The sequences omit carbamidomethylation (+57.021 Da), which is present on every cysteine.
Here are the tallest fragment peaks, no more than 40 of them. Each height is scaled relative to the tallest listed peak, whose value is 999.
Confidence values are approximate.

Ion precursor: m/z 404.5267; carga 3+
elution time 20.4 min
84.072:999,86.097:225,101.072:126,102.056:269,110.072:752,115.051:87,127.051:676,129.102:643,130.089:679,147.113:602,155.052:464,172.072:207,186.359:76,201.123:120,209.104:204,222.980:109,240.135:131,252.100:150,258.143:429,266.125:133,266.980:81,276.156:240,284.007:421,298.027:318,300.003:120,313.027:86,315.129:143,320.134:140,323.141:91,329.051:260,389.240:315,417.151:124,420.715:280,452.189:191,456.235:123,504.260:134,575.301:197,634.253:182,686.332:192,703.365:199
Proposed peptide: GNEAHQADLEK (99%)
Modifications: none; Explained intensity: 48%; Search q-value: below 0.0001; Protein's organism: Streptococcus pneumoniae; Residues the ladder does not order: G1-N2
Marked peaks: imm(H) at 110.072, y1-H2O at 129.102, y1 at 147.113, y2-H2O at 258.143, y3 at 389.240, y7(2+) at 420.715, imm(E) at 102.056, y2 at 276.156, imm(L/I) at 86.097, b2 at 172.072, y6 at 703.365, y5 at 575.301, y6-NH3 at 686.332, internal NEAH at 452.189, internal NEA at 315.129, y4 at 504.260, imm(Q) at 101.072, y8(2+) at 456.235

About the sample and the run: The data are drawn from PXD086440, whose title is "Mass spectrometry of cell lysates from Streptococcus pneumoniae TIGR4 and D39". The study covers Streptococcus pneumoniae TIGR4 and Streptococcus pneumoniae D39. The protease here was trypsin. Spectra from Q Exactive HF.